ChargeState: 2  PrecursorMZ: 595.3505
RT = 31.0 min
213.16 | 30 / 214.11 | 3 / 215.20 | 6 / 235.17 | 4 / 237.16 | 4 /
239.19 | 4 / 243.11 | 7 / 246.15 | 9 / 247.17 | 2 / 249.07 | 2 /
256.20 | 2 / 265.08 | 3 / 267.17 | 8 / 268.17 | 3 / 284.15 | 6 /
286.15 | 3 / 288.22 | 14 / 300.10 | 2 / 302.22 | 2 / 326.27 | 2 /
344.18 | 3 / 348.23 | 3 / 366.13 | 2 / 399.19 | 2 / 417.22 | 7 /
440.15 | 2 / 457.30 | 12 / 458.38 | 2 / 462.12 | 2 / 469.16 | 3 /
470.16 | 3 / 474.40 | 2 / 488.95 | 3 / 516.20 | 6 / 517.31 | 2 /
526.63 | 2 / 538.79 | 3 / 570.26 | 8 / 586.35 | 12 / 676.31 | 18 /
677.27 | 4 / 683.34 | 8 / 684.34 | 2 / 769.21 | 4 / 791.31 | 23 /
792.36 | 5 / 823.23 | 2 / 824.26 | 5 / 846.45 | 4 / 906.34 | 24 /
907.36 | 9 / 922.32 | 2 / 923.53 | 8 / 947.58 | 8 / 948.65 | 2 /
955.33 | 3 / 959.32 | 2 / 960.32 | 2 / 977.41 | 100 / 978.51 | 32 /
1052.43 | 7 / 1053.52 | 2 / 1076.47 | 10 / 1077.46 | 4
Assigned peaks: 457.30 (y4); 570.26 (y5 +I); 683.34 (y6 +I); 846.45 (y7 +Y); 947.58 (y8 +T); 474.40 (y8^2); 1076.47 (y9 +E); 538.79 (y9^2); 243.11 (b2 +LE); 344.18 (b3 +T); 440.15 (y4-NH3); 215.20 (a2); 586.35 (precursor-H2O^2); 458.38 (y4 M+1); 684.34 (y6 M+1); 948.65 (y8 M+1); 1077.46 (y9 M+1)
What it could be:
  LETYIIPGKR: good, 90%
Theoretical neutral mass: 1188.6867 Da; Organism: Bacillus subtilis; Residues the ladder does not order: P7-R10

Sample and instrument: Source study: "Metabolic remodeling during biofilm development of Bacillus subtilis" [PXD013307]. In terms of species, the sample is from Bacillus subtilis subsp. subtilis NCIB 3610 = ATCC 6051 = DSM 10. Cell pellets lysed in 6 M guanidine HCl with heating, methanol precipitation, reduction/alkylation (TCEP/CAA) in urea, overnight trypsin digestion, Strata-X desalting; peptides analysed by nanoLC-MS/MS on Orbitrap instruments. Sample conditions: strain: NCIB 3610; material: pellicle biofilm cells; time: 28 h. Proteins were digested with trypsin. Fragmentation = HCD. Fragment tolerance: 0.5 m/z.